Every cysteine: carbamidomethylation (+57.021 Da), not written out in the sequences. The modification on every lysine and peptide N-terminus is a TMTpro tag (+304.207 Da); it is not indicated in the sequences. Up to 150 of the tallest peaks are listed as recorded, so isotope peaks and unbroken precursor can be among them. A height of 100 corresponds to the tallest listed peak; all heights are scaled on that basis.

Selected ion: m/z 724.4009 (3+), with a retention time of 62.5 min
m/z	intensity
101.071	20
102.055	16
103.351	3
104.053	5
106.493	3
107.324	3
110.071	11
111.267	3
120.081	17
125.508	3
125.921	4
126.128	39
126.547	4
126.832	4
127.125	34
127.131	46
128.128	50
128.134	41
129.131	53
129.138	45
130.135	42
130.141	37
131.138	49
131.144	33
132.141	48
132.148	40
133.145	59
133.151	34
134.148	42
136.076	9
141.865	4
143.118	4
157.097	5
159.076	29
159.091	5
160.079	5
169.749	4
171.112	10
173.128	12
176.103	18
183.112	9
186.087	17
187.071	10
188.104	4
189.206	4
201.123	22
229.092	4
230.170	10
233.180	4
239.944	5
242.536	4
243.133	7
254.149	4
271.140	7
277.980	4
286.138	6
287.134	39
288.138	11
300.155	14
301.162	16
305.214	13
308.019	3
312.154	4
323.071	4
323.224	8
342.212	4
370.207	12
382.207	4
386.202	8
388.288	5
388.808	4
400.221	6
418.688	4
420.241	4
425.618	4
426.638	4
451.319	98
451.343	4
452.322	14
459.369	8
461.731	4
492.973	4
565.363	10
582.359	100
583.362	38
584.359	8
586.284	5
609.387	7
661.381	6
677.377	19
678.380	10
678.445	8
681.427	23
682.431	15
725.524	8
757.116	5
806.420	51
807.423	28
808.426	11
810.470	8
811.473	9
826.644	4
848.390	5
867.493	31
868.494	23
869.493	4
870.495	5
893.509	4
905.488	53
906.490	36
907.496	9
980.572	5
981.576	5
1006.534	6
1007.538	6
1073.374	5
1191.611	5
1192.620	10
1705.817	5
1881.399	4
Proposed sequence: DGSLEVTGQLGEVMK, probability 99%
Precursor error: +0.4 ppm
Share of listed intensity explained: 82%
Cleavages seen: 11 of 14
Source protein: Lon protease homolog, mitochondrial (LONP1, P36776)
Protein positions: 797-811
Residues the ladder does not order: G2-L4, G8-Q9
Assignments:
mz,ion
451.319,y1 +K
582.359,y2 +M
681.427,y3 +V
810.470,y4 +E
867.493,y5 +G
980.572,y6 +L
420.241,b1 +D
677.377,b4 +GSL
806.420,b5 +E
905.488,b6 +V
1006.534,b7 +T
1191.611,b9 +GQ
143.118,int(LG-CO)
159.076,int(TG)
171.112,int(LG)
173.128,int(SL-CO)
183.112,int(SL-H2O)
186.087,int(GQ)
187.071,int(GE)
201.123,int(SL)
243.133,int(LE)
286.138,int(GEV)
287.134,int(TGQ)
300.155,int(LGE)
386.202,int(VTGQ)
400.221,int(TGQL)
101.071,immonium Q
102.055,immonium E
104.053,immonium M
305.214,intact tag
126.128,tag reporter
127.125,tag reporter
127.131,tag reporter
128.128,tag reporter
128.134,tag reporter
129.131,tag reporter
129.138,tag reporter
130.135,tag reporter
130.141,tag reporter
131.138,tag reporter
131.144,tag reporter
132.141,tag reporter
132.148,tag reporter
133.145,tag reporter
133.151,tag reporter
134.148,tag reporter
160.079,int(TG) isotope
288.138,int(TGQ) isotope
452.322,y1 isotope
583.362,y2 isotope
584.359,y2 2nd isotope
678.380,b4 isotope
682.431,y3 isotope
807.423,b5 isotope
808.426,b5 2nd isotope
868.494,y5 isotope
869.493,y5 2nd isotope
906.490,b6 isotope
907.496,b6 2nd isotope
981.576,y6 isotope
1007.538,b7 isotope

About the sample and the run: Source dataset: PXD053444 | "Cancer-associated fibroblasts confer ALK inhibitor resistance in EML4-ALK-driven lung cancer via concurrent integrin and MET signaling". Source species: Homo sapiens. Recorded for this sample: run type: fraction series; extract: whole proteome (no phospho-enrichment); tmt channels: vehicle (DMSO) or ALK inhibitor (AL1), monoculture or coculture with fibroblasts, 4 replicates each; fraction: 11. enzyme=trypsin. Mass spectrometer: Q Exactive. Fragmentation method: HCD.